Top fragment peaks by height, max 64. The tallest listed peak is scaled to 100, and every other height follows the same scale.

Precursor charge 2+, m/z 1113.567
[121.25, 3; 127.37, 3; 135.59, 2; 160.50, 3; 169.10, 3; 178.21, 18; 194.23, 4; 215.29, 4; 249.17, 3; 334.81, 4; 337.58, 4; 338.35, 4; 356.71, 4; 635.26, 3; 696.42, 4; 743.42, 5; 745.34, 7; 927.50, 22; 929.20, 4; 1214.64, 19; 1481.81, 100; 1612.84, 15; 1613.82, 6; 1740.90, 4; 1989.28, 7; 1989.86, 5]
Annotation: y7 at 743.42, y9 at 927.50, y12 at 1214.64, y15 at 1481.81, y16 at 1612.84, y17 at 1740.90, PA internal at 169.10
Proposed sequence: AGSGAAAQMPAVSSLPSPGIFGPR, probability 0.90
Explained intensity: 65%; Organism: Trichoplusia ni

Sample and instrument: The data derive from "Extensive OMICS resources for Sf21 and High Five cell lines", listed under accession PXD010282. The study covers Spodoptera frugiperda and Trichoplusia ni. The sample: strain: High Five; material: cells; extract: tryptic peptides, high pH reversed-phase prefractionated; method: MaxQuant Andromeda peak list, HCD FTMS. Proteins were cut into peptides with trypsin. Multiply charged fragments may be listed at their singly charged m/z, since the data were charge-deconvoluted.